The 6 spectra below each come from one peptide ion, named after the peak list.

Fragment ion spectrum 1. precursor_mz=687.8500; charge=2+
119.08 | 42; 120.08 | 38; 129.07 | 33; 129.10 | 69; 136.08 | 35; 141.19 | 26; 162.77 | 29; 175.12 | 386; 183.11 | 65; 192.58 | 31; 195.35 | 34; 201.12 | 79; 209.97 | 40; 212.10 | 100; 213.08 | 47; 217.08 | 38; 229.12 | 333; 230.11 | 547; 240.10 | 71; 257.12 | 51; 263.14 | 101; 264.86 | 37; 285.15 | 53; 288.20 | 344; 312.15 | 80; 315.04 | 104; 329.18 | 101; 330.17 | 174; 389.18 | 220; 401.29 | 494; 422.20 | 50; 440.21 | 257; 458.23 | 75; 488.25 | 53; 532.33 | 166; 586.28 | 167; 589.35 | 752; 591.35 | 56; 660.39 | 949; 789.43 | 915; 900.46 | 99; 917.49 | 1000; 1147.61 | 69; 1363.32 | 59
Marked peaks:
  175.12 y_1
  288.20 y_2
  401.29 y_3
  532.33 y_4
  589.35 y_5
  660.39 y_6
  789.43 y_7
  917.49 y_8
  229.12 b_2
  330.17 b_3
  458.23 b_4
  586.28 b_5
  900.46 y_8-NH3
  312.15 b_3-H2O
  440.21 b_4-H2O
  201.12 a_2
  129.07 internal AG
  212.10 internal TQ-H2O
  217.08 internal DT
  230.11 internal TQ
  257.12 internal QQ
Possible identities:
1) LDTQQEAGMLLR 90%
PTMs: none
Elemental formula: C57H99N17O20S
Precursor mass error: -8.6 ppm
Precursor neutral mass: 1373.685 Da

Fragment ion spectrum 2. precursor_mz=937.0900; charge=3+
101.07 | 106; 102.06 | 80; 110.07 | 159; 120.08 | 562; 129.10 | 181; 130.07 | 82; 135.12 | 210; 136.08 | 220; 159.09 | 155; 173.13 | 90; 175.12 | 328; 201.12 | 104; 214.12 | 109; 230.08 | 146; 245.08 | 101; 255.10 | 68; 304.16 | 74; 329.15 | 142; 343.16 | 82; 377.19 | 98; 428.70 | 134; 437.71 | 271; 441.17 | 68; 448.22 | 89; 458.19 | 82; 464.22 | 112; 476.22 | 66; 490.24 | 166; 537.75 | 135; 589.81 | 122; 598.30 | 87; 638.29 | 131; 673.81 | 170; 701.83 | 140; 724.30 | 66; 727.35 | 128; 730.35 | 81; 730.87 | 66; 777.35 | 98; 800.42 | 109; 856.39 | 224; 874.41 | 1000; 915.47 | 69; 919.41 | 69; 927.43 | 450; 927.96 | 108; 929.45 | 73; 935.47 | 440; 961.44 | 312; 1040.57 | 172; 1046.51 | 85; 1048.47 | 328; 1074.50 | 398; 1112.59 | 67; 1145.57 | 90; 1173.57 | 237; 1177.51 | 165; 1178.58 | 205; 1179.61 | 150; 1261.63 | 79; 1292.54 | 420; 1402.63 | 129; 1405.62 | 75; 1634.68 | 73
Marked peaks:
  175.12 y_1
  304.16 y_2
  490.24 y_3
  777.35 y_6
  874.41 y_7
  437.71 y_7(2+)
  961.44 y_8
  1048.47 y_9
  1177.51 y_10
  1292.54 y_11
  1405.62 y_12
  201.12 b_2
  856.39 y_7-H2O
  428.70 y_7-H2O(2+)
  173.13 a_2
  214.12 internal VN
  230.08 internal ND
  245.08 internal DE
  329.15 internal EQA
  343.16 internal NDI
  458.19 internal NDID
  476.22 internal FVND
  101.07 immonium Q
  102.06 immonium E
  120.08 immonium F
  159.09 immonium W
Possible identities:
1) SLEQAAEEAFVNDIDESSPGTEWER 99%
PTMs: none
Elemental formula: C119H177N31O48
Precursor mass error: +4.2 ppm
Precursor neutral mass: 2808.248 Da

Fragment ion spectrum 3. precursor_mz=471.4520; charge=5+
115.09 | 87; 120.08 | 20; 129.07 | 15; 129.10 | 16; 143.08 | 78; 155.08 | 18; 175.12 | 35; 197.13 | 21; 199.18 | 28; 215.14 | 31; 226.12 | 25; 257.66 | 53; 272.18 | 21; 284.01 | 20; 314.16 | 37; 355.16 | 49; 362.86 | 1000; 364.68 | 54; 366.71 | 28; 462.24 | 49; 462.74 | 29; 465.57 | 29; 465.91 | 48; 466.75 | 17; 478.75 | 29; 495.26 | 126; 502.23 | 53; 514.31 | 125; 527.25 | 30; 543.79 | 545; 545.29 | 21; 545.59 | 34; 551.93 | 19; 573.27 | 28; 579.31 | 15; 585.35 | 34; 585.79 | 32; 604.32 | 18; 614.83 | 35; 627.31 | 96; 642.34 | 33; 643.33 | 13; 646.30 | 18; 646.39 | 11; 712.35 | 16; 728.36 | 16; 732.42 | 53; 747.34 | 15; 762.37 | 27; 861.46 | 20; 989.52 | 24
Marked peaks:
  175.12 y_1
  514.31 y_4
  257.66 y_4(2+)
  585.35 y_5
  732.42 y_6
  366.71 y_6(2+)
  861.46 y_7
  466.75 y_8(2+)
  989.52 y_9
  495.26 y_9(2+)
  543.79 y_10(2+)
  362.86 y_10(3+)
  579.31 y_11(2+)
  614.83 y_12(2+)
  115.09 internal AA-CO
  129.07 internal GA
  143.08 internal AA
  155.08 internal PG
  226.12 internal APG
  355.16 internal PGAE
  502.23 internal PGAEF
  573.27 internal PGAEFA
  120.08 immonium F
Possible identities:
1) (carb)-AIGGTPPAFNRAAPGAEFAPNKR 90%
PTMs: carbamylation on the N-terminus
Elemental formula: C104H161N33O30
Precursor mass error: +6.3 ppm
Precursor neutral mass: 2352.224 Da

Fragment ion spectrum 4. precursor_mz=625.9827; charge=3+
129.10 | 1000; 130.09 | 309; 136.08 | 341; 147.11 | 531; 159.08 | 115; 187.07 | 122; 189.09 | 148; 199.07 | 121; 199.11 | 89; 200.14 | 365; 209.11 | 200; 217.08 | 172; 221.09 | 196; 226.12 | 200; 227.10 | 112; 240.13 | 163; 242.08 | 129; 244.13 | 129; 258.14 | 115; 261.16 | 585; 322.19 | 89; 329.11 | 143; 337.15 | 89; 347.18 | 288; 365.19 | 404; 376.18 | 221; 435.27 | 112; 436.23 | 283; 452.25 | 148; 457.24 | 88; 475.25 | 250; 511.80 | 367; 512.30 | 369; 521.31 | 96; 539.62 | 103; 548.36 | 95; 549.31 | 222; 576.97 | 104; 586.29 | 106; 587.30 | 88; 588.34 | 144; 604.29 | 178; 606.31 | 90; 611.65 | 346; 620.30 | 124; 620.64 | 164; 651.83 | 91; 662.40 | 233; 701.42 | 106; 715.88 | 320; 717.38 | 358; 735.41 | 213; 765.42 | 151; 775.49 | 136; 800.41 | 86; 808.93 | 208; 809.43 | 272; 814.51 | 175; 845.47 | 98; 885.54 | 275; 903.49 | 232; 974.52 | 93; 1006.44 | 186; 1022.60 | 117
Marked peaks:
  147.11 y_1
  475.25 y_4
  604.29 y_5
  717.38 y_6
  845.47 y_7
  974.52 y_8
  587.30 y_10(2+)
  651.83 y_11(2+)
  715.88 y_12(2+)
  765.42 y_13(2+)
  808.93 y_14(2+)
  539.62 y_14(3+)
  129.10 y_1-H2O
  130.09 y_1-NH3
  258.14 y_2-H2O
  457.24 y_4-H2O
  586.29 y_5-H2O
  800.41 y_14-NH3(2+)
  242.08 b_2-H2O
  329.11 b_3-H2O
  620.30 precursor-NH3(3+)
  620.64 precursor-NH3(3+) isotope
  809.43 y_14(2+) isotope
Possible identities:
1) (carb)-SESVKEAQEKLEQAEK 99%
PTMs: carbamylation on the N-terminus
Elemental formula: C77H130N22O32
Precursor mass error: +2.2 ppm
Precursor neutral mass: 1874.926 Da

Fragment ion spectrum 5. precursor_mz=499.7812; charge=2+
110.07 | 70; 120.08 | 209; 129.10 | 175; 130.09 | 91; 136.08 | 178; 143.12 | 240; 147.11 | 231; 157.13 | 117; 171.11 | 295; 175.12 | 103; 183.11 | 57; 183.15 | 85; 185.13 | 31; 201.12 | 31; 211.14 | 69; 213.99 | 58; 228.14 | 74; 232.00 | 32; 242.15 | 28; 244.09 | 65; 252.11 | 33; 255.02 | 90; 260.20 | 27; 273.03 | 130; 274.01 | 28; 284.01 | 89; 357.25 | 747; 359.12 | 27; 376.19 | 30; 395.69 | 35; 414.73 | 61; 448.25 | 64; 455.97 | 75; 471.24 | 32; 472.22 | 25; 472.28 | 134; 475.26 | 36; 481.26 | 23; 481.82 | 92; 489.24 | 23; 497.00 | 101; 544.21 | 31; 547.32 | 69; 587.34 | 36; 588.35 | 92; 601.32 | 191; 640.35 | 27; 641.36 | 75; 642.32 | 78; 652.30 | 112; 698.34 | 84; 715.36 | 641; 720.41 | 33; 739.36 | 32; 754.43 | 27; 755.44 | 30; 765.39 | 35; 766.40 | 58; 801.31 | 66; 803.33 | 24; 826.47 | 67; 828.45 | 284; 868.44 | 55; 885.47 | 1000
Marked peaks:
  147.11 y_1
  260.20 y_2
  357.25 y_3
  472.28 y_4
  601.32 y_5
  715.36 y_6
  828.45 y_7
  414.73 y_7(2+)
  885.47 y_8
  171.11 b_2
  739.36 b_7
  129.10 y_1-H2O
  130.09 y_1-NH3
  698.34 y_6-NH3
  143.12 a_2
  183.15 internal PL-CO
  211.14 internal PL
  228.14 internal LN
  244.09 internal NE
  359.12 internal NED
Possible identities:
1) LGLNEDPLK 99%
PTMs: none
Elemental formula: C44H75N11O15
Precursor mass error: +3.4 ppm
Precursor neutral mass: 997.548 Da

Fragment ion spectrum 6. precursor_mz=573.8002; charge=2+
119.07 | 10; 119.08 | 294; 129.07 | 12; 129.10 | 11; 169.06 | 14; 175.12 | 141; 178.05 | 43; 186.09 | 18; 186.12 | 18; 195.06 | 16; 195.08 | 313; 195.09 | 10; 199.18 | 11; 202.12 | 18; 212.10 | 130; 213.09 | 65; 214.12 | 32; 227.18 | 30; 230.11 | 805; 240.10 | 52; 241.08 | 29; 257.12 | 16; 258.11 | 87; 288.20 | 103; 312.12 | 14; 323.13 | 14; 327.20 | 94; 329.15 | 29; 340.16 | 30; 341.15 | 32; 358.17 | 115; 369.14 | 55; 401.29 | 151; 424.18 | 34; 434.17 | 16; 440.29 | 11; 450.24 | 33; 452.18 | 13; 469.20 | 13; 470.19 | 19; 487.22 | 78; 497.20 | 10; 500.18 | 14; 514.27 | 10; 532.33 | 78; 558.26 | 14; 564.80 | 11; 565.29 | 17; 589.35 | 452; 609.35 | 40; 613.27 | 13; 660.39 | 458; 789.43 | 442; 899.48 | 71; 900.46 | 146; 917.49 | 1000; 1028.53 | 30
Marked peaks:
  175.12 y_1
  288.20 y_2
  401.29 y_3
  532.33 y_4
  589.35 y_5
  660.39 y_6
  789.43 y_7
  917.49 y_8
  230.11 b_2
  358.17 b_3
  487.22 b_4
  558.26 b_5
  899.48 y_8-H2O
  900.46 y_8-NH3
  450.24 y_8-H2O(2+)
  1028.53 y_9-NH3
  514.27 y_9-H2O(2+)
  212.10 b_2-H2O
  213.09 b_2-NH3
  340.16 b_3-H2O
  341.15 b_3-NH3
  469.20 b_4-H2O
  470.19 b_4-NH3
  202.12 a_2
  564.80 precursor-H2O(2+)
  565.29 precursor-NH3(2+)
  129.07 internal AG
  199.18 internal LL-CO
  227.18 internal LL
  240.10 internal QE-H2O
  257.12 internal QQ
  258.11 internal QE
  329.15 internal QEA
Possible identities:
1) TQQEAGMLLR 99%
PTMs: none
Elemental formula: C47H83N15O16S
Precursor mass error: -0.4 ppm
Precursor neutral mass: 1145.586 Da

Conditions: Source organism: Homo sapiens. Spectra were acquired by HCD fragmentation.